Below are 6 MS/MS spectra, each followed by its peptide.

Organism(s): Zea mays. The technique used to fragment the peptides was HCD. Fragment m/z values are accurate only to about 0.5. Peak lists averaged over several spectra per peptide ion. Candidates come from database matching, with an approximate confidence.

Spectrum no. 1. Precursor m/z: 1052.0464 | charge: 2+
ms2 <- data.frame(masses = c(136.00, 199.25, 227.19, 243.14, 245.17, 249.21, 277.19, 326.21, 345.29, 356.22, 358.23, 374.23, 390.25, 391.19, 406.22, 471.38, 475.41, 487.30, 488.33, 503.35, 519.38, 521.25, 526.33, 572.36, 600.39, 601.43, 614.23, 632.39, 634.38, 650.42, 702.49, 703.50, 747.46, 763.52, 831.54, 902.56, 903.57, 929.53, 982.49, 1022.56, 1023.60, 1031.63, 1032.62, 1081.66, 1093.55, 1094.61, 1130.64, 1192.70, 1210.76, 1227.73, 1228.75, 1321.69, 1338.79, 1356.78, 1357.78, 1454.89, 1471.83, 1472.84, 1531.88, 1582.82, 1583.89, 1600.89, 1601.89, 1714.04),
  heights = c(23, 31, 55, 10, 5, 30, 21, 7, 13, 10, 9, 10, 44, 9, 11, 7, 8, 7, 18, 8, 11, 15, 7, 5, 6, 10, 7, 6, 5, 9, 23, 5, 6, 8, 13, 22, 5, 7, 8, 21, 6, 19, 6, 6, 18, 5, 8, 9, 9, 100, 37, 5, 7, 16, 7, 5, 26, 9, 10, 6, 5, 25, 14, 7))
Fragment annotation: 374.23 [y3+ +QVK] | 488.33 [y4+ +N] | 601.43 [y5+ +L] | 702.49 [y6+ +T] | 831.54 [y7+ +E] | 902.56 [y8+ +A] | 1031.63 [y9+ +E] | 1130.64 [y10+ +V] | 1227.73 [y11+ +P] | 1356.78 [y12+ +E] | 1471.83 [y13+ +D] | 1600.89 [y14+ +E] | 1714.04 [y15+ +I] | 227.19 [b2+ +II] | 390.25 [b3+ +Y] | 503.35 [b4+ +I] | 632.39 [b5+ +E] | 747.46 [b6+ +D] | 356.22 [y3-H2O+] | 471.38 [y4-NH3+] | 1210.76 [y11-NH3+] | 1338.79 [y12-H2O+] | 1454.89 [y13-NH3+] | 1582.82 [y14-H2O+] | 199.25 [a2+] | 475.41 [a4+] | 136.00 [Y immonium] | 391.19 [b3+ iso1] | 703.50 [y6+ iso1] | 903.57 [y8+ iso1] | 1032.62 [y9+ iso1] | 1228.75 [y11+ iso1] | 1357.78 [y12+ iso1] | 1472.84 [y13+ iso1] | 1601.89 [y14+ iso1]
Possible identities:
1. IIYIEDEPVEAETLNQVK	99%

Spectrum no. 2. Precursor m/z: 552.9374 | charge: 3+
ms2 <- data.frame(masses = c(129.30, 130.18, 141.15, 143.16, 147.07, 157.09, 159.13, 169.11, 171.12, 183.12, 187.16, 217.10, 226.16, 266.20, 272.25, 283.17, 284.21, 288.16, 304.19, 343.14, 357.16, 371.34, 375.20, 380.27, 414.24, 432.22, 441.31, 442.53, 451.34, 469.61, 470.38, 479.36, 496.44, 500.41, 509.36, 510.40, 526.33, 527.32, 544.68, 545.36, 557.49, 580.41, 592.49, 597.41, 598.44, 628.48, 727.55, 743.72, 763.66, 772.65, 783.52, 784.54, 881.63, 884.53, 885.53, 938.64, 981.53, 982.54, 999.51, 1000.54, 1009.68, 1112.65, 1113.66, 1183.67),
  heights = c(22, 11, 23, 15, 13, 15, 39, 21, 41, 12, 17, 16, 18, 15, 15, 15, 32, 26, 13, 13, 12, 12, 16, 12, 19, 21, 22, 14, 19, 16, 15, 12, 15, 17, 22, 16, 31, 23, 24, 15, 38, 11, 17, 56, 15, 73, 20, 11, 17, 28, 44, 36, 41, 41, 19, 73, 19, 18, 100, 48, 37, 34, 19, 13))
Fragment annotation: 147.07 [y1+ +K] | 284.21 [y2+ +H] | 526.33 [y4+ +NQ] | 597.41 [y5+ +A] | 783.52 [y6+ +W] | 884.53 [y7+ +T] | 999.51 [y8+ +D] | 500.41 [y8++] | 1112.65 [y9+ +I] | 1183.67 [y10+ +A] | 592.49 [y10++] | 496.44 [y13+++ +STD] | 772.65 [y14++ +G] | 171.12 [b2+ +IG] | 545.36 [b6+] | 266.20 [y2-H2O+] | 509.36 [y4-NH3+] | 981.53 [y8-H2O+] | 143.16 [a2+] | 159.13 [W immonium] | 598.44 [y5+ iso1] | 885.53 [y7+ iso1] | 1000.54 [y8+ iso1] | 1113.66 [y9+ iso1]
Possible identities:
1. IGSTDAIDTWANQHK	99%

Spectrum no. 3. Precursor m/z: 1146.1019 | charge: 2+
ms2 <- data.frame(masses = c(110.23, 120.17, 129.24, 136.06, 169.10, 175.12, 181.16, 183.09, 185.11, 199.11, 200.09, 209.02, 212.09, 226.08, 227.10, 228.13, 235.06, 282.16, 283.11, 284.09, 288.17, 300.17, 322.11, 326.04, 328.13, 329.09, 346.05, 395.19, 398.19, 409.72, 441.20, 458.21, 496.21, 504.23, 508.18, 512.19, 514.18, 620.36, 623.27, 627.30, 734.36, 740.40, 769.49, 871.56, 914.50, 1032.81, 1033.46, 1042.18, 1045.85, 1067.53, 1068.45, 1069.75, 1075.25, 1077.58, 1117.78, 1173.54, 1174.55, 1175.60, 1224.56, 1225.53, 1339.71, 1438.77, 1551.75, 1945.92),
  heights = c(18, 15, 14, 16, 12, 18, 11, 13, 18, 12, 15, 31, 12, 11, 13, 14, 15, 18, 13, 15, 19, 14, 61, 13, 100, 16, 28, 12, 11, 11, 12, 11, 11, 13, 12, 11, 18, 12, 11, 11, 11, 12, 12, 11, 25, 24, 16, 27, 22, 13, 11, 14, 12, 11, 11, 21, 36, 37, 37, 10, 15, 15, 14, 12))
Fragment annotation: 175.12 [y1+ +R] | 322.11 [y2+ +F] | 1068.45 [y9+] | 1224.56 [y11+ +GV] | 1339.71 [y12+ +D] | 1438.77 [y13+ +V] | 1551.75 [y14+ +L] | 1945.92 [y18+] | 1042.18 [y19++ +H] | 1077.58 [y20++ +A] | 209.02 [b2+ +HA] | 346.05 [b3+ +H] | 514.18 [b5+ +PA] | 627.30 [b6+ +L] | 740.40 [b7+ +L] | 1067.53 [b10+ +LVD] | 871.56 [b17++] | 328.13 [b3-H2O+] | 496.21 [b5-H2O+] | 181.16 [a2+] | 1225.53 [y11+ iso1]
Possible identities:
1. HAHPALLLVDGVSSIC(cam)ALDFR	99%

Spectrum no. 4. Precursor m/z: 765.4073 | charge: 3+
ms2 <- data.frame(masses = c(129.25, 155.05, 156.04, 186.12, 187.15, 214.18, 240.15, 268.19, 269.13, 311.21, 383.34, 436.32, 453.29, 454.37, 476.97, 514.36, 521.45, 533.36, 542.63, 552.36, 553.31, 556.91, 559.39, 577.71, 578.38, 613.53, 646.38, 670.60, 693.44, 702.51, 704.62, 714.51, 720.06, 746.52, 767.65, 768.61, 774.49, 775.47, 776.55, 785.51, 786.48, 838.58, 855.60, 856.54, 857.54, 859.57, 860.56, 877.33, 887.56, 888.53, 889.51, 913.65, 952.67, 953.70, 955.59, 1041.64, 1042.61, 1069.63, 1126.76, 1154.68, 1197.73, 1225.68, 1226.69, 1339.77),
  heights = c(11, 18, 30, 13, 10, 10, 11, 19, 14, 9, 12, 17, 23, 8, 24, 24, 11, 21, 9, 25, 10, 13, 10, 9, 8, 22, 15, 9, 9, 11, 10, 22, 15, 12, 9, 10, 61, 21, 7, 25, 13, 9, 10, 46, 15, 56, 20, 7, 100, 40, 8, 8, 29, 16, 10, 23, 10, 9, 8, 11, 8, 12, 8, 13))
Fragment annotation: 156.04 [y1+ +H] | 383.34 [y3+ +NL] | 514.36 [y4+ +M] | 714.51 [y6+ +TV] | 785.51 [y7+ +A] | 856.54 [y8+ +A] | 955.59 [y9+ +V] | 1069.63 [y10+ +N] | 704.62 [y14++] | 533.36 [b4+] | 646.38 [b5+ +I] | 774.49 [b6+ +Q] | 887.56 [b7+ +I] | 1041.64 [b9+ +PG] | 521.45 [b9++] | 1154.68 [b10+ +L] | 1225.68 [b11+ +A] | 1339.77 [b12+ +N] | 670.60 [b12++] | 720.06 [b13++ +V] | 859.57 [a7+] | 613.53 [b11++ or y5+] | 746.52 [a6+ or b14-H2O++] | 775.47 [b6+ iso1] | 786.48 [y7+ iso1] | 857.54 [y8+ iso1] | 888.53 [b7+ iso1] | 1042.61 [b9+ iso1] | 1226.69 [b11+ iso1]
Possible identities:
1. FRNDIQIPGLANVAATVMNLH	99%

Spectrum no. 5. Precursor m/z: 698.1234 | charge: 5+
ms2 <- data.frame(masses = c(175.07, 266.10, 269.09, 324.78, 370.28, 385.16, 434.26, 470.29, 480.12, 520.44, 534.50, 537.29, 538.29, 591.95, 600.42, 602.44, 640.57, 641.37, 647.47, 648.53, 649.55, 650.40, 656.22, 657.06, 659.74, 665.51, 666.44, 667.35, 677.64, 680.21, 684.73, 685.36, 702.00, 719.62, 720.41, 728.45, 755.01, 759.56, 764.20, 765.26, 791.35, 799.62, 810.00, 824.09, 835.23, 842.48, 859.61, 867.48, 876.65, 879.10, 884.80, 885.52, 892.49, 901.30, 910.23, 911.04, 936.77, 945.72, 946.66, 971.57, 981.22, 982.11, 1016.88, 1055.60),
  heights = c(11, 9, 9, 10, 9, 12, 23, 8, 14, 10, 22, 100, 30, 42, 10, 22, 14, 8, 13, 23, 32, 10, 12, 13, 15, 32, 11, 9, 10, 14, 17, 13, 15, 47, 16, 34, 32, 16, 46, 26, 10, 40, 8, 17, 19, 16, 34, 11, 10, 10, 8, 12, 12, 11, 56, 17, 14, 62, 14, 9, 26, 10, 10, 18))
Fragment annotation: 175.07 [y1+ +R] | 537.29 [y4+ +PQH] | 269.09 [y4++] | 665.51 [y5+ +Q] | 764.20 [y6+ +V] | 892.49 [y8+ +GA] | 702.00 [y13++] | 859.61 [y16++ +AED] | 910.23 [y17++ +T] | 945.72 [y18++ +A] | 981.22 [y19++ +A] | 266.10 [b2+ +HQ] | 370.28 [b6++] | 867.48 [b7+ +Q] | 434.26 [b7++] | 591.95 [b10++ +AED] | 656.22 [b11++ +E] | 684.73 [b12++ +G] | 728.45 [b13++ +S] | 799.62 [b15++ +AA] | 885.52 [b17++ +AT] | 385.16 [b3-H2O+] | 835.23 [y7+ or b16++] | 538.29 [y4+ iso1] | 666.44 [y5+ iso1] | 765.26 [y6+ iso1]
Possible identities:
1. HQHHQAQAEDEGSAAATAEDREGPAGAVQPQHR	99%

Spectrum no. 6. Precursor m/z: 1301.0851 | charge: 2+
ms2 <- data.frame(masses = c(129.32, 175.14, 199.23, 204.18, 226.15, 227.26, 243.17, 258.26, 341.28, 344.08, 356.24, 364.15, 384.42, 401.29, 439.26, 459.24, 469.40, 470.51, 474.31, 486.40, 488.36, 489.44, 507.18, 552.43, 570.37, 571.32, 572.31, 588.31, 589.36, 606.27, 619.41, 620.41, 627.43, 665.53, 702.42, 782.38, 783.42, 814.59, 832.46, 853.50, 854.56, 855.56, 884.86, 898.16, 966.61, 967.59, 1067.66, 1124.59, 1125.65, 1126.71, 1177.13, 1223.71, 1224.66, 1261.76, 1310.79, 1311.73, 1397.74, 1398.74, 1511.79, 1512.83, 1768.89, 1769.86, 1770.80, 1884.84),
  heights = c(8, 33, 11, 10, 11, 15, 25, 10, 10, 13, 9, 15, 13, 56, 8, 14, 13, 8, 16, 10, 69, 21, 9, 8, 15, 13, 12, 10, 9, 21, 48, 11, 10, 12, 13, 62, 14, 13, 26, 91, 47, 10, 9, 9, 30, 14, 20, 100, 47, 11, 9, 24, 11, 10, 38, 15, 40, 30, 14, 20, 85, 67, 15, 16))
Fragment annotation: 175.14 [y1+ +R] | 401.29 [y3+ +PE] | 488.36 [y4+ +S] | 619.41 [y5+ +M] | 782.38 [y6+ +Y] | 853.50 [y7+ +A] | 966.61 [y8+ +I] | 1067.66 [y9+ +T] | 1124.59 [y10+ +G] | 1223.71 [y11+ +V] | 1310.79 [y12+ +S] | 1397.74 [y13+ +S] | 1512.83 [y14+ +N(deam)] | 1769.86 [y16+ +PC(cam)] | 1884.84 [y17+ +D] | 227.26 [b2+ +IL] | 341.28 [b3+ +N] | 469.40 [b4+ +Q] | 570.37 [b5+ +T] | 832.46 [b7+ +M(ox)D] | 552.43 [b5-H2O+] | 814.59 [b7-H2O+] | 199.23 [a2+] | 489.44 [y4+ iso1] | 620.41 [y5+ iso1] | 783.42 [y6+ iso1] | 854.56 [y7+ iso1] | 967.59 [y8+ iso1] | 1125.65 [y10+ iso1] | 1224.66 [y11+ iso1] | 1311.73 [y12+ iso1] | 1398.74 [y13+ iso1] | 1770.80 [y16+ iso1]
Possible identities:
1. ILNQTM(ox)DPC(cam)N(deam)SSVGTIAYMSPER	99%